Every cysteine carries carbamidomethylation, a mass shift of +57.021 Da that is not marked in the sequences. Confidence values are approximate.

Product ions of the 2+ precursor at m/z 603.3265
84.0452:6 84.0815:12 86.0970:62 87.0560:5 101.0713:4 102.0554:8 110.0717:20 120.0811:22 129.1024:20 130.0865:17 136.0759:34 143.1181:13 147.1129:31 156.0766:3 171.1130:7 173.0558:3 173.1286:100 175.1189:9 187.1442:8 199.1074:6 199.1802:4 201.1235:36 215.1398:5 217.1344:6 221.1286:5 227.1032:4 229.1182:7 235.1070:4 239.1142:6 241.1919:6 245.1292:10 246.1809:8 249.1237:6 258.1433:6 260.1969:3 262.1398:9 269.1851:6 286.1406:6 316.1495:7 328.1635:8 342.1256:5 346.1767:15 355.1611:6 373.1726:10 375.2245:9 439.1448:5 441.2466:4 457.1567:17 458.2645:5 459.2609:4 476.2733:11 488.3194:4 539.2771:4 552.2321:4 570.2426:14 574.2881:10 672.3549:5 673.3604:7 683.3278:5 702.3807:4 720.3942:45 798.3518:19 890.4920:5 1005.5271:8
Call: SLDGIPFTLDK
P(correct): 0.99
Lower-ranked matches: none
Chemical formula: C55H88N12O18; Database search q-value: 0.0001; Organism: Caenorhabditis elegans; Observed mass: 1204.638 Da
Fragment assignments:
  147.1129 y1 +K
  262.1398 y2 +D
  375.2245 y3 +L
  476.2733 y4 +T
  720.3942 y6 +PF
  890.4920 y8 +GI
  1005.5271 y9 +D
  201.1235 b2 +SL
  316.1495 b3 +D
  373.1726 b4 +G
  129.1024 y1-H2O
  130.0865 y1-NH3
  458.2645 y4-H2O
  702.3807 y6-H2O
  355.1611 b4-H2O
  173.1286 a2
  143.1181 int. GI-CO
  171.1130 int. GI
  173.0558 int. DG
  187.1442 int. TL-CO
  215.1398 int. TL
  217.1344 int. PF-CO
  221.1286 int. FT-CO
  229.1182 int. LD
  245.1292 int. PF
  249.1237 int. FT
  286.1406 int. LDG
  328.1635 int. PFT-H2O
  346.1767 int. PFT
  459.2609 int. IPFT
  574.2881 int. PFTLD
  84.0815 immonium K-NH3
  86.0970 immonium L/I
  120.0811 immonium F

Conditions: Organisms in this study: Caenorhabditis elegans and Homo sapiens. Digestion: trypsin. Mass spectrometer: Q Exactive HF. Fragmentation method: HCD.